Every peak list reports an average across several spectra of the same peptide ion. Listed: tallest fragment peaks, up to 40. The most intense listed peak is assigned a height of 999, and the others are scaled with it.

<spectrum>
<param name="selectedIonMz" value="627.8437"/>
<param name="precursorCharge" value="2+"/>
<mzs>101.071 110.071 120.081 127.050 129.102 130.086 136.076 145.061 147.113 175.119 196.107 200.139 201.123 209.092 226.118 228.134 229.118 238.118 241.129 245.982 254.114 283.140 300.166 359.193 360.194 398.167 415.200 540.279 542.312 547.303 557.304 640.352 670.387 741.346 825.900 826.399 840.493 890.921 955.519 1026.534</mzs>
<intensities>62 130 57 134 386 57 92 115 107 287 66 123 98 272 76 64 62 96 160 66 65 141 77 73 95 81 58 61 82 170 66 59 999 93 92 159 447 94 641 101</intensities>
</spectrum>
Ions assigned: 175.119 y1; 201.123 internal VE-CO; 229.118 internal VE; 283.140 b2-NH3; 300.166 b2; 398.167 b3-NH3; 542.312 y10++; 670.387 y6; 840.493 y8; 955.519 y9
Putative peptide: (cam)-NKDGIPAVVER (highly likely); NK(cam)DGIPAVVER (less likely)
The fragments leave the site open.
Modifications: carbamidomethylation on the N-terminus
Theoretical neutral mass: 1253.6728 Da
Share of listed intensity explained: 47%
Residues whose order the peaks leave open: G4-I5, P6-E10

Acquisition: The sample under study is from Escherichia coli. Method used for fragmentation: HCD.